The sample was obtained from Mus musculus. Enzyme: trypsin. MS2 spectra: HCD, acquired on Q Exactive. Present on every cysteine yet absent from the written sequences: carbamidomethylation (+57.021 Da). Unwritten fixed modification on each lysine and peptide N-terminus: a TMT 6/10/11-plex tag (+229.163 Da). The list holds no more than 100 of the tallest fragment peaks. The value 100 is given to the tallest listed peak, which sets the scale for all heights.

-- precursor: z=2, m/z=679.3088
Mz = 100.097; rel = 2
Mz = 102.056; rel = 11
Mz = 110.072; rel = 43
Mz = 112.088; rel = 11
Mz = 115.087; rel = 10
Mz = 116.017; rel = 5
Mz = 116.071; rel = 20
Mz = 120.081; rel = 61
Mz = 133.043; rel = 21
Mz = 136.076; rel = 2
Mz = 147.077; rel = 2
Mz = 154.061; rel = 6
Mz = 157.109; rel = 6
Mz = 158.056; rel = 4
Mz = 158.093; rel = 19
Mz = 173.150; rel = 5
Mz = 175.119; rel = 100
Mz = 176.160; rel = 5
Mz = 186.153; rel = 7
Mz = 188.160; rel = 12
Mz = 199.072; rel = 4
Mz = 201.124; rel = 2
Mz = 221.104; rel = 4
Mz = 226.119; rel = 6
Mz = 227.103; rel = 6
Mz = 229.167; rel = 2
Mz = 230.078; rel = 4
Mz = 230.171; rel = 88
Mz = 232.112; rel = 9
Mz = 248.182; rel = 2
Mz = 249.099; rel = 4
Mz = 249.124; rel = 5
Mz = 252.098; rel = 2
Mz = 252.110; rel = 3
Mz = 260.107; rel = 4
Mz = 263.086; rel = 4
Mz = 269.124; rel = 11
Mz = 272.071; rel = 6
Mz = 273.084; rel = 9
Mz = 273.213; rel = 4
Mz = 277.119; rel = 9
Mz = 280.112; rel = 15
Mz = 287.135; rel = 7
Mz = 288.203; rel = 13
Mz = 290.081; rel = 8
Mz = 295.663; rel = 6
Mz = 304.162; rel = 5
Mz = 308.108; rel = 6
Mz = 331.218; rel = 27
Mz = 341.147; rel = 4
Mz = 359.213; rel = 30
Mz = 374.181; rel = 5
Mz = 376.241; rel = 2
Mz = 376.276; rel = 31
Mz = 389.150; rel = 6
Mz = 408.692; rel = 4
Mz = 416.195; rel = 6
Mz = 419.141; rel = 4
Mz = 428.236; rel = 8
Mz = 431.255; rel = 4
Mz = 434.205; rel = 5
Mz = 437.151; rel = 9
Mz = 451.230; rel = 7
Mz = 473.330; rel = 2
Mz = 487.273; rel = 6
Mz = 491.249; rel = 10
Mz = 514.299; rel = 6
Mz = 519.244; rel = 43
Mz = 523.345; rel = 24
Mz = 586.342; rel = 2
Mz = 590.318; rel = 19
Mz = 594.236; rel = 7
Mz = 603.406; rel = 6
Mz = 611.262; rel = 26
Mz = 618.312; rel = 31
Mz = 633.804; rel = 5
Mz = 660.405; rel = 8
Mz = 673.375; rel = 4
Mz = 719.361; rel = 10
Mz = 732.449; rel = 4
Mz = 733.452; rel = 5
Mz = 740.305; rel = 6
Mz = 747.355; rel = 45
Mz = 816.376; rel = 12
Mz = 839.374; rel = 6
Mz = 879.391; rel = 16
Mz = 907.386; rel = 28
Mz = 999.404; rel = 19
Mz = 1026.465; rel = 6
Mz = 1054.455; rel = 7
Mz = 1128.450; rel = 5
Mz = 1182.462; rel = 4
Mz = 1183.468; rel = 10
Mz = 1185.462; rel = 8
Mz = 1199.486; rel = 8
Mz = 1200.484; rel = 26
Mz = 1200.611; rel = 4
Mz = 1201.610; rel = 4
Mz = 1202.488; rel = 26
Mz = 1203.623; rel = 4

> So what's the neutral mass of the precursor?
In daltons, 1356.603, from (m/z − 1.00728) × 2.

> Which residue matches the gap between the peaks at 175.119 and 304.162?
Observed 129.043, residue mass 129.043, matched to glutamate (E).

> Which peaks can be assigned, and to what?
102.056 (immonium E); 112.088 (immonium R-NH3); 120.081 (immonium F); 133.043 (immonium C(cam)); 157.109 (y1-H2O); 158.093 (y1-NH3); 175.119 (y1); 230.171 (whole tag); 232.112 (internal CV-CO); 249.124 (internal FE-CO); 260.107 (internal CV); 272.071 (internal EC-H2O); 277.119 (internal FE); 280.112 (internal CF-CO); 287.135 (y2-NH3); 290.081 (internal EC); 304.162 (y2); 308.108 (internal CF); 331.218 (a1); 359.213 (b1); 389.150 (internal CVE); 419.141 (internal ECF-H2O); 434.205 (y3-NH3); 437.151 (internal ECF); 451.230 (y3); 491.249 (a2); 519.244 (b2); 590.318 (a3); 594.236 (y4-NH3); 611.262 (y4); 618.312 (b3); 719.361 (a4); 740.305 (y5); 747.355 (b4); 839.374 (y6); 879.391 (a5); 907.386 (b5); 999.404 (y7); 1026.465 (a6); 1054.455 (b6)

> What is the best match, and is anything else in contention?
ECVECFER (confidence 99%)

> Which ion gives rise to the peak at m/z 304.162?
Assignment for m/z 304.162: y2, i.e. the last 2 residues (ER), charge 1+.